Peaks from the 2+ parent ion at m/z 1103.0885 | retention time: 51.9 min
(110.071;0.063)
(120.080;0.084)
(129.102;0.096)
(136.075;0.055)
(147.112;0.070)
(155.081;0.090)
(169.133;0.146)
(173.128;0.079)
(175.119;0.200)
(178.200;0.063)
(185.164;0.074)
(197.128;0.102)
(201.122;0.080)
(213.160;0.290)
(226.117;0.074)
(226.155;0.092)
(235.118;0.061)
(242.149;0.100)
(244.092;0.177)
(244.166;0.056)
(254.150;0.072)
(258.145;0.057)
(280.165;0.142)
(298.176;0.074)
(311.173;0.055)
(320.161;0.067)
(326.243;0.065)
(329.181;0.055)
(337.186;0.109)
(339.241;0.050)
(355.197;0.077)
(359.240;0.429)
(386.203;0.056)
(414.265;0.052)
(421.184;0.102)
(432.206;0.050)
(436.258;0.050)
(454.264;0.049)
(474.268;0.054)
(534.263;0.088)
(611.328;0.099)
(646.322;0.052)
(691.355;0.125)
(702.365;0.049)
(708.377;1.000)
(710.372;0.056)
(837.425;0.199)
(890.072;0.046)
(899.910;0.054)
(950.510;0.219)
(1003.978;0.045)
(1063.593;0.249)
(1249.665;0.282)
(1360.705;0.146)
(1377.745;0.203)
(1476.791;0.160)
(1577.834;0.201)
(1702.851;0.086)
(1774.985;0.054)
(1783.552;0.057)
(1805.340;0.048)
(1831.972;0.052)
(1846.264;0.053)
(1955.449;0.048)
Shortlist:
- SSSLGPVTVQWLLEPHDAIR (prob. 99%)
Chemical formula: C99H157N27O30 | Share of listed intensity explained: 68% | Order not shown by the fragments: S1-G5, P6-V7, A18-I19
Assigned peaks: 110.071 H immonium | 155.081 internal GP | 169.133 internal PV-CO | 173.128 internal SL-CO | 175.119 y1 | 197.128 internal PV | 201.122 internal SL | 235.118 internal PH | 244.092 b3-H2O | 254.150 internal GPV | 258.145 internal SLG | 280.165 internal PVT-H2O | 298.176 internal PVT | 311.173 internal TVQ-H2O | 329.181 internal TVQ | 355.197 internal SLGP | 359.240 y3 | 421.184 internal PHDA | 432.206 b5 | 474.268 y4 | 611.328 y5 | 691.355 y6-NH3 | 708.377 y6 | 837.425 y7 | 950.510 y8 | 1063.593 y9 | 1249.665 y10 | 1360.705 y11-NH3 | 1377.745 y11 | 1476.791 y12 | 1577.834 y13

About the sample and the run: Experimental condition: run type: standard. Precursor fragmentation: HCD. The sample consists of synthetic peptides.